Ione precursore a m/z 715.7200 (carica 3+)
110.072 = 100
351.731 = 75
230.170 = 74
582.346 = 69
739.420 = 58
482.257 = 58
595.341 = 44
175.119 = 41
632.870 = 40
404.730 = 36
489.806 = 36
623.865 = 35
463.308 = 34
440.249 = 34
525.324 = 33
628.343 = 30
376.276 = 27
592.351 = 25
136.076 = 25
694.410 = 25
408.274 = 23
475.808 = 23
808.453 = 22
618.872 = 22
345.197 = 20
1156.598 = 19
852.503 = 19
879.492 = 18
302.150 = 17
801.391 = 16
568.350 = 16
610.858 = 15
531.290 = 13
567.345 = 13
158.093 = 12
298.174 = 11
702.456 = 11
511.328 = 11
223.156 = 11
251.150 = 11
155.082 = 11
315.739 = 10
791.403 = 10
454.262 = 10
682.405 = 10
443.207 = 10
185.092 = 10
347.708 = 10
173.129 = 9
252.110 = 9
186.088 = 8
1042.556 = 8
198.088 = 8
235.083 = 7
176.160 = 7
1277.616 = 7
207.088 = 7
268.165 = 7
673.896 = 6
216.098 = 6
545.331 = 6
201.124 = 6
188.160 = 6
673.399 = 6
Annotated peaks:
376.276,y1 +K[+229.1629]
463.308,y2 +S
592.351,y3 +E
739.420,y4 +F
852.503,y5 +L
345.197,b1 +[+229.1629]-D
482.257,b2 +H
595.341,b3 +L
298.174,b3++
694.410,b4 +V
347.708,b4++
808.453,b5 +N
404.730,b5++
879.492,b6 +A
440.249,b6++
1042.556,b7 +Y
1156.598,b8 +N
223.156,y2-H2O++
454.262,a2
567.345,a3
158.093,int. NA-CO
186.088,int. NA
251.150,int. HL
252.110,int. NH
110.072,immonium H
136.076,immonium Y
230.170,whole tag
Possible peptides:
1. [+229.1629]-DHLVNAYNHLFESK[+229.1629] (confidence 90%)
Modifications: a TMT 6/10/11-plex tag on the N-terminus and a TMT 6/10/11-plex tag on K14 | Formula: C92[13C]8H151N23[15N]2O27 | Calculated monoisotopic mass: 2144.1420 Da | Source protein: Peptidyl-prolyl cis-trans isomerase FKBP3 (Fkbp3, Q62446) | Organism: Mus musculus

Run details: Sample origin: Mus musculus. Sample details: material: skeletal muscle. Digestion enzyme: trypsin. The mass spectrometer was Q Exactive HF.